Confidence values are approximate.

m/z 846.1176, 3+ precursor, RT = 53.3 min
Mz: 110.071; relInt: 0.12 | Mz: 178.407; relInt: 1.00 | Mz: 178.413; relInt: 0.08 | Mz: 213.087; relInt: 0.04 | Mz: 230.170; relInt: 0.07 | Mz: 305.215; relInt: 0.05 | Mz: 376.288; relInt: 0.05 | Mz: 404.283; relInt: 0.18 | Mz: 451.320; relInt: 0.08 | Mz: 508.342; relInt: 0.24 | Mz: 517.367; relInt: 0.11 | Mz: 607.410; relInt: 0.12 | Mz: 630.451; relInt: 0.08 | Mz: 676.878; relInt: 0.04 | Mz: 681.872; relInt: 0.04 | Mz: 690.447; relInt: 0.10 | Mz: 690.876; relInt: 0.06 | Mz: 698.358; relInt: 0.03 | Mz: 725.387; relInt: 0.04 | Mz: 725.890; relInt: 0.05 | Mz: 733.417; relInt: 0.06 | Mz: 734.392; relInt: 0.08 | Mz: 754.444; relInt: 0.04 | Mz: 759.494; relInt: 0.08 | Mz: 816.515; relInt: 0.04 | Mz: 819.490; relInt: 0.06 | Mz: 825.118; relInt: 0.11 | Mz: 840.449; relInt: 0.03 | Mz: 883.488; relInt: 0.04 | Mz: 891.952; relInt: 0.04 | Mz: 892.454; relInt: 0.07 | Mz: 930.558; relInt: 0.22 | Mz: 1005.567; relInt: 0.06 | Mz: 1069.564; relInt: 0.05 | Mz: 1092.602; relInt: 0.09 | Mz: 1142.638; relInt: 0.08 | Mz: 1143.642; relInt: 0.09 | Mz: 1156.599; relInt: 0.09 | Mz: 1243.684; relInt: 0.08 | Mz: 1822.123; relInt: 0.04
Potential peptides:
  [TMTpro]-VLLEGNPDTHSWEM[Oxidation]VGK[TMTpro] [99%]
Modifications: a TMTpro tag on the N-terminus, oxidation on M14 and a TMTpro tag on K17
Formula: C100[13C]14H180N24[15N]4O34S
Precursor error: +0.8 ppm
Matched intensity: 64%
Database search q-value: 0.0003
Protein match: Ubiquitin-associated protein 2-like (UBAP2L, Q14157)
Taxon: Homo sapiens
Neutral mass: 2535.331 Da
Residues the ladder does not order: P7-D8
Fragment matches: {"immonium H": 110.071, "internal-PD": 213.087, "whole tag": 305.215, "a1": 376.288, "b1": 404.283, "y1": 451.320, "y2": 508.342, "b2": 517.367, "y3": 607.410, "b3": 630.451, "b10-H2O^2": 681.872, "y4-CH4SO": 690.447, "b10^2": 690.876, "b11-H2O^2": 725.387, "b11-H2O^2 iso1": 725.890, "b11^2": 734.392, "y4": 754.444, "b4": 759.494, "b5": 816.515, "y5-CH4SO": 819.490, "p-NH3^3": 840.449, "y5": 883.488, "b13^2": 891.952, "b13^2 iso1": 892.454, "b6": 930.558, "y6-CH4SO": 1005.567, "y6": 1069.564, "y7-CH4SO": 1092.602, "b8": 1142.638, "b8 iso1": 1143.642, "y7": 1156.599, "b9": 1243.684}

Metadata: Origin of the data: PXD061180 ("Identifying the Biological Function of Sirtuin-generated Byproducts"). Organism of origin: Homo sapiens. Sample details: strain: HCT116; material: cell lysate; extract: soluble fraction after 48-58 °C heat gradient; multiplexed treatments: water control, O-acetyl-ADP-ribose, ADP-ribose, nicotinamide, NAD, AMP (1 mM each). Digestion was done with trypsin. How were the spectra acquired? On Orbitrap Fusion Lumos, using HCD.